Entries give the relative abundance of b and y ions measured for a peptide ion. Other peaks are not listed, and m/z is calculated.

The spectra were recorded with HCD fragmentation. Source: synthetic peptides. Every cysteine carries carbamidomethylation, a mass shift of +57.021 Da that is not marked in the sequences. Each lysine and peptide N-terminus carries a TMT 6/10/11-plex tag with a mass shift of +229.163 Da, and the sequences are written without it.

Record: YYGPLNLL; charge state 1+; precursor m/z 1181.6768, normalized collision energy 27
1050.582[100] "b7+" | 937.498[84] "b6+" | 556.297[79] "b2+" | 613.318[62] "b3+" | 823.455[44] "b5+"
393.234[42] "b1+" | 789.451[29] "y7+" | 569.366[15] "y5+" | 626.387[11] "y6+" | 710.371[3] "b4+"
359.229[1] "y3+"

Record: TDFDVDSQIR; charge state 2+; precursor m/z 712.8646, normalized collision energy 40
503.294[100] "y4+" | 708.340[67] "b4+" | 175.119[47] "y1+" | 446.245[42] "b2+" | 717.389[33] "y6+"
922.436[28] "b6+" | 979.484[16] "y8+" | 331.218[12] "b1+" | 807.409[10] "b5+" | 593.313[9] "b3+"
288.203[8] "y2+" | 1009.468[6] "b7+" | 618.321[5] "y5+" | 416.262[4] "y3+" | 832.416[4] "y7+"
1094.511[4] "y9+" | 1137.526[4] "b8+"

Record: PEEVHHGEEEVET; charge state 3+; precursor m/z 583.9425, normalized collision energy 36
701.825[100] "b10++" | 637.304[46] "b9++" | 120.066[31] "y1+" | 821.435[31] "b5+" | 572.783[28] "b8++"
751.360[16] "b11++" | 684.377[15] "b4+" | 479.751[13] "b6++" | 508.262[13] "b7++" | 585.308[11] "b3+"
815.881[5] "b12++" | 249.108[3] "y2+" | 411.221[3] "b5++" | 456.266[3] "b2+" | 958.494[3] "b6+"

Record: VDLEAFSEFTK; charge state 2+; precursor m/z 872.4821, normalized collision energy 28
444.266[100] "b2+" | 686.392[57] "b4+" | 376.276[50] "y1+" | 840.466[48] "y5+" | 329.239[47] "b1+"
1300.699[42] "y9+" | 757.429[41] "b5+" | 1058.572[41] "y7+" | 624.392[39] "y3+" | 904.498[31] "b6+"
987.535[31] "y6+" | 557.350[30] "b3+" | 1415.726[28] "y10+" | 477.323[26] "y2+" | 1187.615[23] "y8+"
1120.572[22] "b8+" | 753.434[17] "y4+" | 1267.641[11] "b9+" | 991.530[10] "b7+" | 1368.688[9] "b10+"